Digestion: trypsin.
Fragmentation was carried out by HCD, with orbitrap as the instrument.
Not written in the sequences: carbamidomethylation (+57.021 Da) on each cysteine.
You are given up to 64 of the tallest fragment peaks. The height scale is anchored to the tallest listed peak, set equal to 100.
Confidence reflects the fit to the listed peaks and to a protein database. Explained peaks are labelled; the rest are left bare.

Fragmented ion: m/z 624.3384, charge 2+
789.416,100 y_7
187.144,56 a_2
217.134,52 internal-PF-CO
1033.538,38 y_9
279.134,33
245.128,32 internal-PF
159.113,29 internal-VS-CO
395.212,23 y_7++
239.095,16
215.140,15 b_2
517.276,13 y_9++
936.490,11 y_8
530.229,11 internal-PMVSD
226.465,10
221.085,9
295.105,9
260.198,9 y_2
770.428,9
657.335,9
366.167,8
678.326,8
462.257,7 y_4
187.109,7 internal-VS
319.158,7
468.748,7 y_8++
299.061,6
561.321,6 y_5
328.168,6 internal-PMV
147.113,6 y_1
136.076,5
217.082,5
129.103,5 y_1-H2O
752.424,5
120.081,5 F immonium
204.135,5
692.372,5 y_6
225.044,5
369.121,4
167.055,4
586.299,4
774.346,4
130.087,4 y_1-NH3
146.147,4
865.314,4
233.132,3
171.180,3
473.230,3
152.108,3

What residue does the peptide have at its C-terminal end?
K, lysine.

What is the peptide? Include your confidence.
TLPFPMVSDLK
How sure: high, 99%